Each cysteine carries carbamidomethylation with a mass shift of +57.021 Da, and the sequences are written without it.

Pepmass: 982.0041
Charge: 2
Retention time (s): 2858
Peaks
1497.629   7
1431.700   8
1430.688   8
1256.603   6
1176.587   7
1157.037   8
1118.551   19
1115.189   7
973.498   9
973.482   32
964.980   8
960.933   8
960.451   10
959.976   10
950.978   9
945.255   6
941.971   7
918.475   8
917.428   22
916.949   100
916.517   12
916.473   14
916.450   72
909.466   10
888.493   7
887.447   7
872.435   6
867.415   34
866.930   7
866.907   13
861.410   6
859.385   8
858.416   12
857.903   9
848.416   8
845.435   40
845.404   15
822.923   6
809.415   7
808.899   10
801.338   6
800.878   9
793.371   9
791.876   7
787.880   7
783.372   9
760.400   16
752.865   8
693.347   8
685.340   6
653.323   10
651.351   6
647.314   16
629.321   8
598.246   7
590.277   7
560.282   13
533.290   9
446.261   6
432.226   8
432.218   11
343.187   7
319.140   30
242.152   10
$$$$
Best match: NGFIQSLKDDPSQSTNVL
Match confidence: very strong, 99%
Modifications: none; Elemental formula: C84H135N23O31; Calculated monoisotopic mass: 1961.9694 Da; Mass error: +12.3 ppm; Share of listed intensity explained: 54%; Residues whose order the peaks leave open: N1-F3, P11-Q13, T15-N16
Interpreted peaks:
- 242.152: int IQ
- 319.140: b3
- 432.226: b4
- 446.261: y4
- 533.290: y5
- 560.282: b5
- 647.314: b6
- 693.347: y13-H2O^2+
- 760.400: b7
- 800.878: b15-H2O^2+
- 822.923: y15^2+
- 845.435: y8
- 857.903: b16-H2O^2+
- 866.907: b16^2+
- 887.447: y16-H2O^2+
- 888.493: b8
- 916.450: b17^2+
- 916.949: b17^2+ isotope
- 960.451: y9
- 973.482: precursor-NH3^2+
- 1118.551: b10
- 1430.688: b13
- 1431.700: b13 isotope

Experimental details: Derived from Candidatus Lokiarchaeum ossiferum. Enzyme: trypsin. Spectra from timsTOF HT.